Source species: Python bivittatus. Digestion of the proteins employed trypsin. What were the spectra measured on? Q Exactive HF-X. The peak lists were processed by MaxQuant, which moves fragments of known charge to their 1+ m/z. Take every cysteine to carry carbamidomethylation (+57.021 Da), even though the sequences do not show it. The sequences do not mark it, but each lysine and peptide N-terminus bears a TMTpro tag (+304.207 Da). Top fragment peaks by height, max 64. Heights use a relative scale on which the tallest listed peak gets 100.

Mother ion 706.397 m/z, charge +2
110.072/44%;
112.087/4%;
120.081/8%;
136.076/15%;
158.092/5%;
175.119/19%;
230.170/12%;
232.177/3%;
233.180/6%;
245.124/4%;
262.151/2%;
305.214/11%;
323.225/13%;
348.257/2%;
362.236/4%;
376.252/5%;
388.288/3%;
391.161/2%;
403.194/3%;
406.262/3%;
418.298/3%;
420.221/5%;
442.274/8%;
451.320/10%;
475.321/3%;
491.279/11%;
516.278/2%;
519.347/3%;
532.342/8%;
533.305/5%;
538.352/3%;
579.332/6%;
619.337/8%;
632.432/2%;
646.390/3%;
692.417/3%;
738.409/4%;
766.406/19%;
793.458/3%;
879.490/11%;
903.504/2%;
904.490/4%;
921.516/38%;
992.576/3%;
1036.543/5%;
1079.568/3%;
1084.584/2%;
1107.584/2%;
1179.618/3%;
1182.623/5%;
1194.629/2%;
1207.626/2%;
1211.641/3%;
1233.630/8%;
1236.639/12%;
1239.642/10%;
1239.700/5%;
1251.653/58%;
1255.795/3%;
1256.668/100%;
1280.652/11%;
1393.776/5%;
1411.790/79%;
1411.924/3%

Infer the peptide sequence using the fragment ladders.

The precursor at m/z 706.397, charge 2+, has a neutral mass of 1410.779 Da.

y series, read from the C-terminus, beginning at water plus a proton (19.018):
y1 175.119: +156.101 = R
y2 262.151: +87.032 = S
y4 420.221: +158.070 = a gap consistent with A + S, or G + T
y5 533.305: +113.084 = L/I
y6 646.390: +113.085 = L/I
y7 793.458: +147.068 = F
y8 921.516: +128.058 = Q
y9 1036.543: +115.027 = D
The gap from the last y ion to the whole peptide (MH+) is 375.24, which corresponds to A with the terminal +304.21

b ions read from the N-terminal end; the starting point is a proton (1.007):
b1 376.252: +375.245 = A with the terminal +304.21
b2 491.279: +115.027 = D
b3 619.337: +128.058 = Q
b4 766.406: +147.069 = F
b5 879.490: +113.084 = L/I
b6 992.576: +113.086 = L/I

Partial sequence: ADQFLL<158.070>SR. L stands for leucine or isoleucine, which have the same mass.

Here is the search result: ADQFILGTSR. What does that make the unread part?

GT weighs 158.069, for the gap of 158.070.
The whole peptide comes to 1410.779 Da, against 1410.779 measured.

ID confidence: 99%
Explained peaks: 112.087 (immonium R-NH3); 120.081 (immonium F); 158.092 (y1-NH3); 175.119 (y1); 245.124 (y2-NH3); 262.151 (y2); 305.214 (intact tag); 348.257 (a1); 376.252 (b1); 391.161 (DQF internal); 403.194 (y4-NH3); 420.221 (y4); 491.279 (b2); 516.278 (y5-NH3); 533.305 (y5); 619.337 (b3); 646.390 (y6); 738.409 (a4); 766.406 (b4); 793.458 (y7); 879.490 (b5); 903.504 (y8-H2O); 904.490 (y8-NH3); 921.516 (y8); 992.576 (b6); 1036.543 (y9); 1411.790 (precursor)